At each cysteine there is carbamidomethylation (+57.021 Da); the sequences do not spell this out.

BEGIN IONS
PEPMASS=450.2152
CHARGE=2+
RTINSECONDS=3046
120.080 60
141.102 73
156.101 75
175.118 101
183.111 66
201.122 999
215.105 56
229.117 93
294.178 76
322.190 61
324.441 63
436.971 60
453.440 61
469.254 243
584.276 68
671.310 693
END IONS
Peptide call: DLSDFFR
Probability: 99%
Mods: none | Molecular formula: C41H58N10O13 | Monoisotopic mass: 898.4185 Da | Share of listed intensity explained: 79% | Measured neutral mass: 898.416 Da
Explained peaks: {"201.122": "a2", "671.310": "y5", "469.254": "y3", "175.118": "y1", "229.117": "b2", "584.276": "y4", "120.080": "immonium F"}

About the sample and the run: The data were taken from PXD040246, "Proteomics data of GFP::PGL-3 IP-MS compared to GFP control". Organism of origin: Caenorhabditis elegans. Conditions of this sample: material: embryos; treatment: heat stress (26 °C); extract: GFP-Trap immunoprecipitation. Digestion was done with trypsin. Instrument = Orbitrap Exploris 480; fragmentation = HCD.